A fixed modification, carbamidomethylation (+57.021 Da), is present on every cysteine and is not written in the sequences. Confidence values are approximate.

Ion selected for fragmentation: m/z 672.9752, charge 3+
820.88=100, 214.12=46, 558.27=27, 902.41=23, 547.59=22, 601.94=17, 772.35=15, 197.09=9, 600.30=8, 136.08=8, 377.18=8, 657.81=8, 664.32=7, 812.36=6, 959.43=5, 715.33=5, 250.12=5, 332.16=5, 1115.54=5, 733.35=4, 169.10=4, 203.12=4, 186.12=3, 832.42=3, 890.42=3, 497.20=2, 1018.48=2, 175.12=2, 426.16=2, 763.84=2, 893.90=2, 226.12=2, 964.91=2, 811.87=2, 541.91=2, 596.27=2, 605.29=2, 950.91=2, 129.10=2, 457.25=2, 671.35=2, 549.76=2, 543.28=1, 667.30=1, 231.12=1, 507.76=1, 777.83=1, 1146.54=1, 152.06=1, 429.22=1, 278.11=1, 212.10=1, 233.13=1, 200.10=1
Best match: VNYPNDDNASGERQPANR [confident]
Monoisotopic mass: 2015.9045 Da; Matched intensity: 79%; Bonds covered: 11 of 17; Measured neutral mass: 2015.904 Da; Residues whose order the peaks leave open: S10-Q14, P15-N17
Ions assigned:
136.08	immonium Y
169.10	int PA
175.12	y1
186.12	a2
197.09	b2-NH3
212.10	int PN
214.12	b2
226.12	int QP
250.12	int NY-CO
278.11	int NY
377.18	b3
457.25	y4
507.76	y9^2
543.28	y10^2
547.59	y15^3
600.30	y11^2
601.94	y16^3
657.81	y12^2
667.30	prec-NH3^3
715.33	y13^2
763.84	y14-NH3^2
772.35	y14^2
811.87	y15-H2O^2
812.36	y15-NH3^2
820.88	y15^2
893.90	y16-NH3^2
902.41	y16^2
950.91	y17-NH3^2
959.43	y17^2

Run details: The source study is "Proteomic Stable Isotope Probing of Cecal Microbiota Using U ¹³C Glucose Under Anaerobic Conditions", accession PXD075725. Recorded for this sample: organism: mouse cecal microbiota; treatment: 100% U-13C glucose labelling; medium: deoxygenated M9 medium with 0.3 g/L sodium thioglycolate; setting: anaerobic incubation. Digestion: trypsin. MS instrument: Orbitrap Fusion Lumos | fragmentation: HCD.